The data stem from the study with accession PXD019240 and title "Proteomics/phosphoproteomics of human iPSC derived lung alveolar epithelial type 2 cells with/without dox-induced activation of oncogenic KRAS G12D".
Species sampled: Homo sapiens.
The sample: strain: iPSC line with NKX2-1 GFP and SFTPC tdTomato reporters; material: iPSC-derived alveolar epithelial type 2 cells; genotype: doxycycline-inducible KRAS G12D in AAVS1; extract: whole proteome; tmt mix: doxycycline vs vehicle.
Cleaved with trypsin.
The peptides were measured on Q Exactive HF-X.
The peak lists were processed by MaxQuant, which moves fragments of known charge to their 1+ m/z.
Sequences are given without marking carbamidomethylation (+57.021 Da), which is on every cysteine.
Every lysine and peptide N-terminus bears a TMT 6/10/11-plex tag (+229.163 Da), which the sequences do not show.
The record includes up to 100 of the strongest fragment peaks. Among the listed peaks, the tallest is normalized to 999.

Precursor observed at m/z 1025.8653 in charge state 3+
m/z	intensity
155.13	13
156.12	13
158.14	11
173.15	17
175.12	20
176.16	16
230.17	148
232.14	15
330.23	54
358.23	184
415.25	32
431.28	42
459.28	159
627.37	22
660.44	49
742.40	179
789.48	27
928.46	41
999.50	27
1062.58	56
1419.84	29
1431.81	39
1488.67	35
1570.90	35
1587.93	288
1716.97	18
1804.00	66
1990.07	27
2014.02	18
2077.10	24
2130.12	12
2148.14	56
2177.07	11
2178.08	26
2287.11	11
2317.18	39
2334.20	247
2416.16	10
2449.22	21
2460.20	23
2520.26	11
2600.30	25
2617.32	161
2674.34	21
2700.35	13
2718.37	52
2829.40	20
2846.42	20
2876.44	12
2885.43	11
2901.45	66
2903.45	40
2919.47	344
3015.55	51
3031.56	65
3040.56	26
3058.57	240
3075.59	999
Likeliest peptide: QTPADGEASGESEPAKGSEEAKGR
Confidence in the match: near certain
Mods: only the fixed ones | Theoretical neutral mass: 3074.5725 Da | Precursor error: +0.5 ppm | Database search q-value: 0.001 | Taxon: Homo sapiens
Fragment annotation:
mz,ion
175.12,y1
230.17,whole tag
232.14,y2
330.23,a1
358.23,b1
431.28,a2
459.28,b2
627.37,b4
660.44,y4
742.40,b5
789.48,y5
928.46,b7
999.50,b8
1062.58,y8
1419.84,y9
1488.67,b13
1570.90,y11-NH3
1587.93,y11
1716.97,y12
1804.00,y13
1990.07,y15
2014.02,b16
2077.10,y16
2130.12,y17-H2O
2148.14,y17
2287.11,b19
2317.18,y19-NH3
2334.20,y19
2416.16,b20
2449.22,y20
2520.26,y21
2600.30,y22-NH3
2617.32,y22
2700.35,y23-H2O
2718.37,y23
3075.59,precursor